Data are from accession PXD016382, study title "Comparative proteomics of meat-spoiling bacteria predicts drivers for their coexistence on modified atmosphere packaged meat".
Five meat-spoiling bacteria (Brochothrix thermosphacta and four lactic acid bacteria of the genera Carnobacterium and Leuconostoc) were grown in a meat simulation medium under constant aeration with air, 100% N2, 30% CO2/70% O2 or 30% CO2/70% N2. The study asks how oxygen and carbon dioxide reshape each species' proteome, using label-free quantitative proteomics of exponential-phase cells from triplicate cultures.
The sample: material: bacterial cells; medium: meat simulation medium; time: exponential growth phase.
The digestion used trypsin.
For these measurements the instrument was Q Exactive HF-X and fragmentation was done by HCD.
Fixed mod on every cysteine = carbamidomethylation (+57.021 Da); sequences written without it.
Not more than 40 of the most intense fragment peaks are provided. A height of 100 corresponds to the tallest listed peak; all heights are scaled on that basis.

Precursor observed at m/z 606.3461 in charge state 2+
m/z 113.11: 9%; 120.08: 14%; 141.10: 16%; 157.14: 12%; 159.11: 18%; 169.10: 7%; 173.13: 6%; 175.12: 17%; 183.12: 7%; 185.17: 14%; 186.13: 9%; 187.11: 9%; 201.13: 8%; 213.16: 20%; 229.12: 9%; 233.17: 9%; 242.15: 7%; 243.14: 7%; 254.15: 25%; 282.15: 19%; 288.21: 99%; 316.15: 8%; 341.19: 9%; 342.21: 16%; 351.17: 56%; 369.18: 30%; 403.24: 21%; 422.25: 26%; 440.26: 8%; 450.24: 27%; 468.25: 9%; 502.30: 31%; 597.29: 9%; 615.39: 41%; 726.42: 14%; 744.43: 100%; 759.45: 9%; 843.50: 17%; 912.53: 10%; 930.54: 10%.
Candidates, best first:
#1 (-18.01)-EGISVEIVDLR (confidence 75%)
Fragment assignments: {"159.11": "internal-SV-CO", "169.10": "internal-SV-H2O", "173.13": "internal-IS-CO", "175.12": "y1", "183.12": "internal-IS-H2O", "185.17": "internal-IV-CO", "187.11": "internal-SV", "201.13": "internal-IS", "213.16": "internal-IV", "229.12": "internal-VE", "243.14": "internal-EI", "254.15": "a3", "282.15": "b3", "288.21": "y2", "316.15": "internal-SVE", "341.19": "a4", "342.21": "internal-VEI", "351.17": "b4-H2O", "369.18": "b4", "403.24": "y3", "440.26": "a5", "450.24": "b5-H2O", "468.25": "b5", "502.30": "y4", "615.39": "y5", "726.42": "y6-H2O", "744.43": "y6", "843.50": "y7", "912.53": "y8-H2O", "930.54": "y8"}